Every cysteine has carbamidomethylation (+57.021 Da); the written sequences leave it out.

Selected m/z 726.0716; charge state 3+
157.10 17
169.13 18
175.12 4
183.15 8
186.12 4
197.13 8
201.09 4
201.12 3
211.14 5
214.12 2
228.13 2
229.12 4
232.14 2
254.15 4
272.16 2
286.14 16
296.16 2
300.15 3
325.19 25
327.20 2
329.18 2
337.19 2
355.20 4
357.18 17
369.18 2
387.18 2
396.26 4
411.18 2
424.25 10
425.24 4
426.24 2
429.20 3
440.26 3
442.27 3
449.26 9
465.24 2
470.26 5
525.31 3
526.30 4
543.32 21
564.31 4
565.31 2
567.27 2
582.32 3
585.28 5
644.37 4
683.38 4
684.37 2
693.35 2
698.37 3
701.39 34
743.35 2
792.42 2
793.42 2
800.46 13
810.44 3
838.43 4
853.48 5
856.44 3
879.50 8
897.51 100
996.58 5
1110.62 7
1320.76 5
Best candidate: GVEAIDLGTPINVPVGTPTLGR [firm]
Modified residues: none; Elemental formula: C96H162N26O31; Mass error: +1.4 ppm; Intensity explained: 90%; Bond coverage: 16 of 21; Protein match: ATP synthase subunit beta, chloroplastic (atpB, A0T0D2); Location: 72-93; Species: Phaeodactylum tricornutum; Neutral mass: 2175.193 Da
Matched peaks: 157.10 -> b2; 169.13 -> internal-VP-CO; 175.12 -> y1; 183.15 -> internal-PI-CO; 186.12 -> internal-NV-CO; 197.13 -> internal-VP; 201.09 -> internal-EA; 201.12 -> internal-VE-CO; 211.14 -> internal-PI; 214.12 -> internal-NV; 228.13 -> internal-IN; 229.12 -> internal-VE; 232.14 -> y2; 254.15 -> internal-PVG; 272.16 -> y5++; 286.14 -> b3; 300.15 -> internal-VEA; 325.19 -> internal-PIN; 327.20 -> internal-INV; 329.18 -> a4; 355.20 -> internal-PVGT; 357.18 -> b4; 387.18 -> internal-DLGT; 424.25 -> internal-PINV; 429.20 -> internal-EAID; 440.26 -> y9-H2O++; 442.27 -> a5; 449.26 -> y9++; 470.26 -> b5; 525.31 -> y5-H2O; 526.30 -> y5-NH3; 543.32 -> y5; 567.27 -> b6-H2O; 585.28 -> b6; 644.37 -> y6; 683.38 -> y7-H2O; 698.37 -> b7; 701.39 -> y7; 800.46 -> y8; 838.43 -> b9-H2O; 856.44 -> b9; 879.50 -> y9-H2O; 897.51 -> y9; 996.58 -> y10; 1110.62 -> y11; 1320.76 -> y13

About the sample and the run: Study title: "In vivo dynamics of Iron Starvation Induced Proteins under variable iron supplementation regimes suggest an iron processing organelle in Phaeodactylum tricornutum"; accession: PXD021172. This sample is of Phaeodactylum tricornutum origin. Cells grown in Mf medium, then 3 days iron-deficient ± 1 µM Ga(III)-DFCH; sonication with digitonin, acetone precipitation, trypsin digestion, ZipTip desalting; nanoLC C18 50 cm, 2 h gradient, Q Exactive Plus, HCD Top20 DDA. Conditions of this sample: material: cells. Proteins were digested with trypsin. What were the spectra measured on? Q Exactive Plus.